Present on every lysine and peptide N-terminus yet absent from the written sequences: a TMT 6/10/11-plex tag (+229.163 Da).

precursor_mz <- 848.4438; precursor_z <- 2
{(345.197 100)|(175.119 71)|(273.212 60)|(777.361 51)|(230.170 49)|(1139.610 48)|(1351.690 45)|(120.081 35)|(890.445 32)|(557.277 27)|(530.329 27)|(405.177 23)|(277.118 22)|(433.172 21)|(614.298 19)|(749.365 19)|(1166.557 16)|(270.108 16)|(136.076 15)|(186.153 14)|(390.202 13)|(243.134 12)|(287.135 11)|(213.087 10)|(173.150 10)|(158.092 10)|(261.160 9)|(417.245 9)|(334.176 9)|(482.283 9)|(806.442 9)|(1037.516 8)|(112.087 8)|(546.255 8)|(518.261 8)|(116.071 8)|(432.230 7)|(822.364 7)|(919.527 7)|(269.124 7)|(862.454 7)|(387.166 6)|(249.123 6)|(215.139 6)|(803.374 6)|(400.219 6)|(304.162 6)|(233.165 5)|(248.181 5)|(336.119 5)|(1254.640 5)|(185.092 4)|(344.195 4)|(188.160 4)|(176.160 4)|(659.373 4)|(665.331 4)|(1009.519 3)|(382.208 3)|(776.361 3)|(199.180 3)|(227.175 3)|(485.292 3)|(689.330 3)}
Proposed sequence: DPDGYIFEILER (prob. 0.99)
Mods: only the fixed ones
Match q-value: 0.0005
From protein: Lactoylglutathione lyase (KIW84_014886, A0A9D5BP87)
Observed mass: 1694.873 Da
Ion assignments: 345.197 [b1]; 175.119 [y1]; 777.361 [b5]; 230.170 [tag ion]; 1139.610 [y9]; 1351.690 [y11]; 120.081 [F immonium]; 890.445 [b6]; 557.277 [b3]; 530.329 [y4]; 277.118 [internal-FE]; 433.172 [internal-PDGY]; 614.298 [b4]; 749.365 [a5]; 1166.557 [b8]; 270.108 [internal-PDG]; 136.076 [Y immonium]; 390.202 [internal-IFE]; 243.134 [internal-EI]; 287.135 [y2-NH3]; 213.087 [internal-PD]; 158.092 [y1-NH3]; 261.160 [internal-IF]; 417.245 [y3]; 334.176 [internal-GYI]; 806.442 [y6]; 1037.516 [b7]; 112.087 [R-NH3 immonium]; 546.255 [internal-PDGYI]; 919.527 [y7]; 862.454 [a6]; 249.123 [internal-FE-CO]; 215.139 [internal-EI-CO]; 400.219 [y3-NH3]; 304.162 [y2]; 233.165 [internal-IF-CO]; 336.119 [internal-DGY]; 1254.640 [y10]; 185.092 [internal-PD-CO]; 659.373 [y5]; 1009.519 [a7]; 199.180 [internal-IL-CO]; 227.175 [internal-IL]

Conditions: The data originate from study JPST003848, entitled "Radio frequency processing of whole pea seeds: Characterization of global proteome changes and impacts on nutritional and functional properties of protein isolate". Source organism: Lathyrus oleraceus subsp. oleraceus. Experimental condition: material: seed protein isolate. Digestion was done with trypsin. Instrument: Q Exactive (fragmentation by HCD).